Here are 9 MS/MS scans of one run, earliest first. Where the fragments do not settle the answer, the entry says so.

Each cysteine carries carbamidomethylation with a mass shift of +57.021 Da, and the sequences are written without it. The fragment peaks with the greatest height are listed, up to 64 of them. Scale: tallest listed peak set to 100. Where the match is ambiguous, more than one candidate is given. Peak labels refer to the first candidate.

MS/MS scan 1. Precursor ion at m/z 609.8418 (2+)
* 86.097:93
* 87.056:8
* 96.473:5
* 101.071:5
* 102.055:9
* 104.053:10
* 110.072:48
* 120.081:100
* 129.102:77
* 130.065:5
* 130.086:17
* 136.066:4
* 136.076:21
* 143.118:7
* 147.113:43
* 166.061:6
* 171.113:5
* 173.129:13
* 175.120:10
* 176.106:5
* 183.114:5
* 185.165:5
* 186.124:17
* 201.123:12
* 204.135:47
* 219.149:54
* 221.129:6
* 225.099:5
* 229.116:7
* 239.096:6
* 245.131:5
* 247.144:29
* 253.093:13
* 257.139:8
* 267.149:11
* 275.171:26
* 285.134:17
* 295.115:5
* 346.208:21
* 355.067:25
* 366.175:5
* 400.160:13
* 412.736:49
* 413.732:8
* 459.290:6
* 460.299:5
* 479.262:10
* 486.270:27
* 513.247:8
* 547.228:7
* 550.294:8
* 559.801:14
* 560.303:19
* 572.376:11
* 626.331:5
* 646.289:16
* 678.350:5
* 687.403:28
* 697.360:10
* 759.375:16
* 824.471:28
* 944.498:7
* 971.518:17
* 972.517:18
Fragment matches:
y1 +K 147.11
y2 +G 204.14
y3 +A 275.17
y4 +A 346.21
y5 +I 459.29
y6 +I 572.38
y7 +D 687.40
y8 +H 824.47
y8++ 412.74
y9 +F 971.52
y9++ 486.27
y10++ +F 559.80
b2 +VF 247.14
b5 +FHD 646.29
b6 +I 759.38
y1-H2O 129.10
y1-NH3 130.09
y2-H2O 186.12
a2 219.15
int DI-CO 201.12
int HD-CO 225.10
int DI 229.12
int HD 253.09
int FH-CO 257.14
int FH 285.13
int HDI 366.18
int FHD 400.16
int HDII 479.26
int FHDI 513.25
int FFHD 547.23
imm. L/I 86.10
imm. H 110.07
imm. F 120.08
y10++ M+1 560.30
y9 M+1 972.52
Leading candidate: VFFHDIIAAGK selected as M+1 (confidence 99%)
Molecular formula: C59H88N14O14

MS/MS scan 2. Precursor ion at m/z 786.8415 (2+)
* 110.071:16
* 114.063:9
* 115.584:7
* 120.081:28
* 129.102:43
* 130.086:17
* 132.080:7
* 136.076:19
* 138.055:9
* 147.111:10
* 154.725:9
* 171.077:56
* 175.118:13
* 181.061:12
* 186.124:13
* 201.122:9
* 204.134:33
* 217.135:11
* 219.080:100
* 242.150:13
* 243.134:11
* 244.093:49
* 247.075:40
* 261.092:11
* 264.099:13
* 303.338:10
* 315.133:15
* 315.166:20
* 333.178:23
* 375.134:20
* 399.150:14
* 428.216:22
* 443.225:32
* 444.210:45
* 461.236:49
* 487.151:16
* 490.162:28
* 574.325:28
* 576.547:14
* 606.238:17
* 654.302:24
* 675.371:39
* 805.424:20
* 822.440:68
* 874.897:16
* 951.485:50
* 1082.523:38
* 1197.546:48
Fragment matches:
y1 +K 147.11
y2 +G 204.13
y3 +E 333.18
y4 +Q 461.24
y5 +I 574.33
y6 +T 675.37
y7 +F 822.44
y8 +E 951.49
y9 +M 1082.52
y10 +D 1197.55
b2 +DM 247.08
b3 +Q 375.13
b4 +D 490.16
y1-H2O 129.10
y1-NH3 130.09
y2-H2O 186.12
y3-H2O 315.17
y4-H2O 443.23
y4-NH3 444.21
y11-H2O++ 654.30
a2 219.08
int IQ 242.15
int QD 244.09
int ME 261.09
int QEG 315.13
int IQEG 428.22
imm. F 120.08
Leading candidate: DMQDMEFTIQEGK selected as M+1 (confidence 99%)
Molecular formula: C65H102N16O25S2

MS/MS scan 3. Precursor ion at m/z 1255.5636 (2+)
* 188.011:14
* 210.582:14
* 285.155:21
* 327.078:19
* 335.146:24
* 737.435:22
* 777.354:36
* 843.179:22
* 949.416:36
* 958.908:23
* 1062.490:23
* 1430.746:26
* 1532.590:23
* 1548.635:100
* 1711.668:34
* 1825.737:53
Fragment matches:
y2 +CR 335.15
y6 777.35
y8 +GD 949.42
y9 +L 1062.49
y13 1548.64
y15 +NY 1825.74
b3 +GNI 285.16
Leading candidate: GNIVNSVNYPNCDLGDIEAECR selected as M+1 (confidence 90%)
Molecular formula: C102H161N31O39S2

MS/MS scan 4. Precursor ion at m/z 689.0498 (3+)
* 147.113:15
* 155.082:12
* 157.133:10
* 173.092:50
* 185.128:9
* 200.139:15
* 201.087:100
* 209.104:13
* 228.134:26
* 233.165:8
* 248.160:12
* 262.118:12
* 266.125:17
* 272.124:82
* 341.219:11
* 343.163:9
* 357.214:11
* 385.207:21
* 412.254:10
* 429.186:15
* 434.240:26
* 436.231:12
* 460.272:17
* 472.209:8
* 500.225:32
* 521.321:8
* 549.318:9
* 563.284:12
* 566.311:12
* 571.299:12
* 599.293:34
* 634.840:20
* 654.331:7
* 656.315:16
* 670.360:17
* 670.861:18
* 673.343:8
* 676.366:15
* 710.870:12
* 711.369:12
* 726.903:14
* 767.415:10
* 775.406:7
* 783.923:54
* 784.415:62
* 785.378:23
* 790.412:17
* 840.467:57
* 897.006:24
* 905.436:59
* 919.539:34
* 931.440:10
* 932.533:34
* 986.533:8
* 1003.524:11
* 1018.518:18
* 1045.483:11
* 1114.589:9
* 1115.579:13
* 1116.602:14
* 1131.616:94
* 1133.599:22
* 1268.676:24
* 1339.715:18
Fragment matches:
y1 +K 147.11
y7 919.54
y7++ 460.27
y9 +PD 1131.62
y9++ 566.31
y10 +H 1268.68
y10++ 634.84
y11 +A 1339.72
y11++ 670.36
y12++ +I 726.90
y13++ +N 783.92
y14++ +I 840.47
y15++ +L 897.01
y16++ +A 932.53
b2 +AE 201.09
b3 +A 272.12
b4 +L 385.21
y9-NH3 1114.59
y13-NH3++ 775.41
a2 173.09
a4 357.21
int AL-CO 157.13
int AL 185.13
int IN-CO 200.14
int AH 209.10
int IN 228.13
int LIN 341.22
int ALIN 412.25
int NIAH 436.23
y11++ M+1 670.86
Leading candidate: AEALINIAHPDFRDQLIK selected as M+1 (confidence 99%)
Molecular formula: C93H150N26O27

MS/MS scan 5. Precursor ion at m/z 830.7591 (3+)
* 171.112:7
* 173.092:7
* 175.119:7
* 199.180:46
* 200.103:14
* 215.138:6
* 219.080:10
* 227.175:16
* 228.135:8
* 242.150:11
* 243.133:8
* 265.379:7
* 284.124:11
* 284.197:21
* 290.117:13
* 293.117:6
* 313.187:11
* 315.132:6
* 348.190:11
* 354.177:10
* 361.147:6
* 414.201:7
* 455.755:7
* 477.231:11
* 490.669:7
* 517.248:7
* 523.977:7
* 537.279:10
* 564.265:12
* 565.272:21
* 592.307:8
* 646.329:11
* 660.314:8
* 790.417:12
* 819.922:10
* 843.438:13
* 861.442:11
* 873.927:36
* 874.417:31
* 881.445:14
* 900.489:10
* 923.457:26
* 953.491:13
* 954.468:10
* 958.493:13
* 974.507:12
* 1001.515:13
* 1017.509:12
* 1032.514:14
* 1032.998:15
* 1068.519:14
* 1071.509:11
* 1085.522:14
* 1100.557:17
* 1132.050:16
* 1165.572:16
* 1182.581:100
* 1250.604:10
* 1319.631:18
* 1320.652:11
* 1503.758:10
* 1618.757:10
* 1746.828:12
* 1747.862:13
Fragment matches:
y3 +NSK 348.19
y4 +E 477.23
y5 +S 564.27
y8 +GFL 881.45
y10 +GF 1085.52
y11 +P 1182.58
y12 +H 1319.63
y12++ 660.31
y14 +AI 1503.76
y15 +D 1618.76
y17 +GA 1746.83
y17++ 873.93
y18++ +V 923.46
y20++ +M(ox)A 1032.51
y23++ +GAA 1132.05
b2 +II 227.18
b3 +G 284.20
y10-NH3 1068.52
y11-NH3 1165.57
a2 199.18
int IG 171.11
int GAA 200.10
int AM(ox) 219.08
int AVG 228.14
int IGA 242.15
int AAM(ox) 290.12
int IGAA 313.19
int GADA 315.13
y5 M+1 565.27
Leading candidate: IIGAAM(ox)AVGADAIHPGFGFLSENSK selected as M+1 (confidence 99%)
Molecular formula: C111H173N29O34S

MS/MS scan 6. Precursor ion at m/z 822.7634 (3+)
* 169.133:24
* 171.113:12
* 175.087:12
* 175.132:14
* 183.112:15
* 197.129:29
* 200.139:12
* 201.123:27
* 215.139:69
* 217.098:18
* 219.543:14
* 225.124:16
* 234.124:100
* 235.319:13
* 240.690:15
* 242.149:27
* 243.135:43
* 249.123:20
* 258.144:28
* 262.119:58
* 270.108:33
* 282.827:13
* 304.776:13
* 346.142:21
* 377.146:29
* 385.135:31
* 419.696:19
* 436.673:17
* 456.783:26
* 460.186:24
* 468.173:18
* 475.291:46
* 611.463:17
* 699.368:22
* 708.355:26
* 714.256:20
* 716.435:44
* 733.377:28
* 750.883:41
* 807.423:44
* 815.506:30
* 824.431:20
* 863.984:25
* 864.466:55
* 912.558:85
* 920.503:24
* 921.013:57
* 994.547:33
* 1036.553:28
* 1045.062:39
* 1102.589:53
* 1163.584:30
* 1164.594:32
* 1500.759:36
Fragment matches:
y6 733.38
y10 1163.58
y13 +SHL 1500.76
y13++ 750.88
y14++ +I 807.42
y16++ +LL 920.50
b2 +NF 262.12
b3 +D 377.15
y2-H2O 258.14
b4-H2O 460.19
a2 234.12
int TFLL 475.29
y16++ M+1 921.01
y10 M+1 1164.59
Leading candidate: NFDTFLLISHLGHHVTENIEK selected as M+2 (confidence 90%)
Molecular formula: C112H170N30O33

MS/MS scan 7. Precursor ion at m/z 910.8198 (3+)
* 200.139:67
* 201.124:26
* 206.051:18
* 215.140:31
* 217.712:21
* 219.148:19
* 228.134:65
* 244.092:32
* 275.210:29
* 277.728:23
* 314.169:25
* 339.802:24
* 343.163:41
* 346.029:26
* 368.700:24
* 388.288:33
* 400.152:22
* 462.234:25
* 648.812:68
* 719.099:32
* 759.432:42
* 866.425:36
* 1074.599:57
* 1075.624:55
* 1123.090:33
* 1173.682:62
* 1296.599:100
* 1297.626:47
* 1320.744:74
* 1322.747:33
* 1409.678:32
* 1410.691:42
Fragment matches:
y2 +KK 275.21
y3 +L 388.29
y9 1074.60
y10 +V 1173.68
y11 +F 1320.74
b2 +NL 228.13
b3 +D 343.16
b11 1296.60
b11++ 648.81
b12 +I 1409.68
a2 200.14
int TI 215.14
b12 M+1 1410.69
Leading candidate: NLDVN(deam)ERDPLEIFVDEDTIILKK selected as M+1 (confidence 90%)
Molecular formula: C121H197N29O42

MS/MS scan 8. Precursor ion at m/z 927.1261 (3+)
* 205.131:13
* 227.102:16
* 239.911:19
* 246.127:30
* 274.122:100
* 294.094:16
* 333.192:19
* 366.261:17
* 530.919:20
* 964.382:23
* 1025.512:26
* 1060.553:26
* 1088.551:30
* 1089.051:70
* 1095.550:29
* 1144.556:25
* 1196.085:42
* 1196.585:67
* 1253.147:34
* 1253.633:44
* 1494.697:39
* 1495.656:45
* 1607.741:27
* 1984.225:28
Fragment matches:
y2 +WK 333.19
y12 1494.70
y13 +I 1607.74
y19++ 1088.55
y21++ +SQ 1196.09
b2 +LC 274.12
a2 246.13
y19++ M+1 1089.05
y21++ M+1 1196.59
Leading candidate: LCLSQGALDVLISDTEERDESIWK selected as M+2 (confidence 50%); LCLSQ(deam)GALDVLISDTEERDESIWK selected as M+1 (confidence 40%)
Deamidation and a 13C precursor both add about 1 Da.

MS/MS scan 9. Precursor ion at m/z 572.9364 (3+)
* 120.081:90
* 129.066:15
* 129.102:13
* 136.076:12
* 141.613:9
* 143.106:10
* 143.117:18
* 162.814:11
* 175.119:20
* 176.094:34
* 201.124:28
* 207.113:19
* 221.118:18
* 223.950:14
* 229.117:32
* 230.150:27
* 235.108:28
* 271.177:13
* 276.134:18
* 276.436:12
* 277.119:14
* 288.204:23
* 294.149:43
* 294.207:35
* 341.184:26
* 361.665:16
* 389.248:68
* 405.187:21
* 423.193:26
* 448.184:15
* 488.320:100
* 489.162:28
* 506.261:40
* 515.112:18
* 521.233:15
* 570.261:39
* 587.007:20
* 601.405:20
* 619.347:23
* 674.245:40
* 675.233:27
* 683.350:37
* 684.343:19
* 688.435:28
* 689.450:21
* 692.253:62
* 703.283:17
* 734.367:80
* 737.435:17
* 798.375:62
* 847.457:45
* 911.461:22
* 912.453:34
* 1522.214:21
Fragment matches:
y2 +M(ox)K 294.15
y3 +E 423.19
y4 +F 570.26
y5 +L 683.35
y6 +D 798.38
y7 +I 911.46
b6 692.25
y1-H2O 129.10
y2-CH4SO 230.15
y2-NH3 277.12
y3-H2O 405.19
y4-CH4SO 506.26
y5-CH4SO 619.35
y7-CH4SO 847.46
b4-H2O 489.16
b6-H2O 674.25
b6-NH3 675.23
int DFQG 448.18
imm. F 120.08
Leading candidate: EDDFQGIIDLFEM(ox)K selected as M+1 (confidence 99%)
Molecular formula: C76H114N16O27S

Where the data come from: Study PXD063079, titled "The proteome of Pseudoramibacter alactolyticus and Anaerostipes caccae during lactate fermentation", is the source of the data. The study's record names Anaerostipes caccae and Pseudoramibacter alactolyticus. The sample: material: cells; time: mid-exponential phase. Proteins were digested with trypsin. Instrument and fragmentation method: Q Exactive, HCD.